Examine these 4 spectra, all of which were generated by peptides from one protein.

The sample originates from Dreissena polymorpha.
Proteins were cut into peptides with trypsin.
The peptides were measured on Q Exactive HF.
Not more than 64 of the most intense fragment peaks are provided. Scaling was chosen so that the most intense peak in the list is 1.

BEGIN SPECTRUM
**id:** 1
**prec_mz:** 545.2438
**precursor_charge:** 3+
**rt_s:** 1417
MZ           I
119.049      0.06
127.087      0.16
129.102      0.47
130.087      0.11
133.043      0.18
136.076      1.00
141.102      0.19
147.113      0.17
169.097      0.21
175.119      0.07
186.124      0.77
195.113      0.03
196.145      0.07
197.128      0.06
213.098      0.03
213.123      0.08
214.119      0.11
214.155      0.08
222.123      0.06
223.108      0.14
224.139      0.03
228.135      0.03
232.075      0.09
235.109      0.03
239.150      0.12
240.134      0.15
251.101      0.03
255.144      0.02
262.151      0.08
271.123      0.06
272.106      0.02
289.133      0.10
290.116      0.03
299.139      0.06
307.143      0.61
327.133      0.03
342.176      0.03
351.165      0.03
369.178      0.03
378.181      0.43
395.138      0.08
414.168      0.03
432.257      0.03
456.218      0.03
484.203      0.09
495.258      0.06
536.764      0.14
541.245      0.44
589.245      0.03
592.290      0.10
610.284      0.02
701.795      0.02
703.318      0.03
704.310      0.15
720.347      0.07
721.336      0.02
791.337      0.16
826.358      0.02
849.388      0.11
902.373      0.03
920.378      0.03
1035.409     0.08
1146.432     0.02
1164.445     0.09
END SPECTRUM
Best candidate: NVQKEDESYYAC[Carbamidomethyl]K
Est. probability: 99%
Explained peaks:
| m/z | ion |
|---|---|
| 136.076 | imm(Y) |
| 186.124 | a2 |
| 307.143 | y2 |
| 129.102 | y1-H2O |
| 541.245 | y4 |
| 378.181 | y3 |
| 133.043 | imm(C(cam)) |
| 147.113 | y1 |
| 791.337 | y6 |
| 704.310 | y5 |
| 223.108 | int SY-CO |
| 214.119 | b2 |
| 130.087 | y1-NH3 |
| 289.133 | y2-H2O |
| 232.075 | int AC[Carbamidomethyl] |
| 1164.445 | y9 |
| 395.138 | int YAC[Carbamidomethyl] |
| 1035.409 | y8 |
| 271.123 | y4++ |
| 299.139 | int YY-CO |
| 414.168 | int SYY |
| 235.109 | int YA |
| 290.116 | y2-NH3 |
| 228.135 | int VQ |
| 251.101 | int SY |
| 327.133 | int YY |
| 920.378 | y7 |
| 902.373 | y7-H2O |
| 342.176 | b3 |
| 1146.432 | y9-H2O |
| 826.358 | b7-NH3 |
| 701.795 | y11-H2O++ |

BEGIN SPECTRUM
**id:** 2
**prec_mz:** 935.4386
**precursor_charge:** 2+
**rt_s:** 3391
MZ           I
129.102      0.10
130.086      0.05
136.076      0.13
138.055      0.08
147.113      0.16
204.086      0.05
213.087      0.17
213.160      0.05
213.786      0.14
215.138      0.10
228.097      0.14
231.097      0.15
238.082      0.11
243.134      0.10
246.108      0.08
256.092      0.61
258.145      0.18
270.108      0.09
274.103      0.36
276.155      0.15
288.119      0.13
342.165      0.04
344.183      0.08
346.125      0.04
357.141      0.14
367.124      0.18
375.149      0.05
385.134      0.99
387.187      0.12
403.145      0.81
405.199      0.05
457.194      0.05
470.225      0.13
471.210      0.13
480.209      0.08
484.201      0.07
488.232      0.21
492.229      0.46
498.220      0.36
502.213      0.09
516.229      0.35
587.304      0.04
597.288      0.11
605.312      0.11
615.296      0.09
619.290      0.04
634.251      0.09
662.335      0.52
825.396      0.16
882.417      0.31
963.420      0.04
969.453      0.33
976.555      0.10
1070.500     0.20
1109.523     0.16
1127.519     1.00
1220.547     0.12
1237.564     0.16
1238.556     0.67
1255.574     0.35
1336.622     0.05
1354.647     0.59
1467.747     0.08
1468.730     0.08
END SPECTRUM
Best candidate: DGTEIVQGTSGYGLSEEK
Est. probability: 99%
Explained peaks:
| m/z | ion |
|---|---|
| 1127.519 | y11 |
| 385.134 | b4-H2O |
| 403.145 | b4 |
| 1238.556 | y12-NH3 |
| 256.092 | b3-H2O |
| 1354.647 | y13 |
| 662.335 | y6 |
| 492.229 | y4 |
| 498.220 | b5-H2O |
| 274.103 | b3 |
| 1255.574 | y12 |
| 516.229 | b5 |
| 969.453 | y9 |
| 882.417 | y8 |
| 488.232 | a5 |
| 1070.500 | y10 |
| 258.145 | y2-H2O |
| 213.087 | int TE-H2O |
| 825.396 | y7 |
| 1237.564 | y12-H2O |
| 147.113 | y1 |
| 276.155 | y2 |
| 231.097 | int TE |
| 136.076 | imm(Y) |
| 288.119 | int GTE |
| 387.187 | y3-H2O |
| 597.288 | b6-H2O |
| 605.312 | y5 |
| 243.134 | int EI |
| 215.138 | int EI-CO |
| 129.102 | y1-H2O |
| 270.108 | int GTE-H2O |
| 615.296 | b6 |
| 344.183 | int TEI |
| 246.108 | a3 |
| 213.160 | int IV |
| 405.199 | y3 |
| 375.149 | a4 |
| 130.086 | y1-NH3 |
| 619.290 | y12-H2O++ |
| 587.304 | y5-H2O |
| 346.125 | int SEE |

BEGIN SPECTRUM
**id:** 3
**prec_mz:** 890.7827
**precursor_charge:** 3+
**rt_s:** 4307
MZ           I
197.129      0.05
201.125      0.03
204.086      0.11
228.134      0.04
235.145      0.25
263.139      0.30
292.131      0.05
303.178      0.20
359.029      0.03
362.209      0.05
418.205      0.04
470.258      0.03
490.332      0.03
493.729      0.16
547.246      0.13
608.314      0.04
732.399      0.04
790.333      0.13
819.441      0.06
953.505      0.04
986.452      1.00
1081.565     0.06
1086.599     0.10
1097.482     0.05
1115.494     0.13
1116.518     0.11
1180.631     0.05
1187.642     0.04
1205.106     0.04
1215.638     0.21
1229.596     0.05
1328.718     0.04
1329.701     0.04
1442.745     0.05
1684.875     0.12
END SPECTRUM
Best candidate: VYVVDRSPGLELNLEPVQDEDAGR
Est. probability: 99%
Explained peaks:
| m/z | ion |
|---|---|
| 986.452 | y9 |
| 263.139 | b2 |
| 235.145 | a2 |
| 1215.638 | b11 |
| 303.178 | y3 |
| 493.729 | y9++ |
| 790.333 | y7 |
| 1115.494 | y10 |
| 547.246 | y5 |
| 1684.875 | b15 |
| 1086.599 | b10 |
| 819.441 | b7 |
| 1442.745 | b13 |
| 362.209 | b3 |
| 1097.482 | y10-H2O |
| 197.129 | int PV |
| 608.314 | b11++ |
| 228.134 | int LN |
| 418.205 | y4 |
| 732.399 | b6 |
| 1328.718 | b12 |
| 1187.642 | a11 |
| 470.258 | int LELN |

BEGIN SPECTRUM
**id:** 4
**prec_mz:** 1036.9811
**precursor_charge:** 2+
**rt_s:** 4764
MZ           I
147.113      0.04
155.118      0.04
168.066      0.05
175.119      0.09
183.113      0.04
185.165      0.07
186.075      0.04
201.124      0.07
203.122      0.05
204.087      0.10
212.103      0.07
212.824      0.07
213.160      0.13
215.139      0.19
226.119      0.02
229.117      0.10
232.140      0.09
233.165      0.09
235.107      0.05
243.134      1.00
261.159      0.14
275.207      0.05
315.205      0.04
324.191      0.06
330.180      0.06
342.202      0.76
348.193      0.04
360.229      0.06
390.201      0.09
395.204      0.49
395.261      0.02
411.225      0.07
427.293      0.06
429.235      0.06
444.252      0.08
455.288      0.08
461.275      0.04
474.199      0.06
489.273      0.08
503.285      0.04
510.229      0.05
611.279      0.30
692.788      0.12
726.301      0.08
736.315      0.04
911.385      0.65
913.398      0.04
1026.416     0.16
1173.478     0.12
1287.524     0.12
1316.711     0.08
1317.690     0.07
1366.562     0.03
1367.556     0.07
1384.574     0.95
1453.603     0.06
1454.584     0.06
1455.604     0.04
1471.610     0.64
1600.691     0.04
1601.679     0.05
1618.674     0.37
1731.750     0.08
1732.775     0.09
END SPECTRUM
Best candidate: LEVLFSPNFDGQDTDYGR
Est. probability: 99%
Explained peaks:
| m/z | ion |
|---|---|
| 243.134 | b2 |
| 1384.574 | y12 |
| 342.202 | b3 |
| 911.385 | y8 |
| 1471.610 | y13 |
| 395.204 | y3 |
| 1618.674 | y14 |
| 611.279 | y5 |
| 215.139 | a2 |
| 1026.416 | y9 |
| 261.159 | int LF |
| 213.160 | int VL |
| 1173.478 | y10 |
| 1287.524 | y11 |
| 692.788 | y12++ |
| 229.117 | int EV |
| 232.140 | y2 |
| 175.119 | y1 |
| 233.165 | int LF-CO |
| 726.301 | y6 |
| 455.288 | b4 |
| 489.273 | int EVLF |
| 1731.750 | y15 |
| 212.103 | int PN |
| 1367.556 | y12-NH3 |
| 201.124 | int EV-CO |
| 185.165 | int VL-CO |
| 330.180 | int LFS-H2O |
| 1454.584 | y13-NH3 |
| 1453.603 | y13-H2O |
| 427.293 | a4 |
| 474.199 | int PNFD |
| 324.191 | b3-H2O |
| 360.229 | int VLF |
| 235.107 | int FS |
| 510.229 | y4 |
| 348.193 | int LFS |
| 736.315 | y13++ |
| 1366.562 | y12-H2O |

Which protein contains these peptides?
Uncharacterized protein (DPMN_031592, A0A9D4M2L8).

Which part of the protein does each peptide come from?
VYVVDRSPGLELNLEPVQDEDAGR (55-78), NVQKEDESYYACK (264-276), LEVLFSPNFDGQDTDYGR (407-424), DGTEIVQGTSGYGLSEEK (457-474).

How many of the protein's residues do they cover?
Covered: 73 of 913 residues = 8%.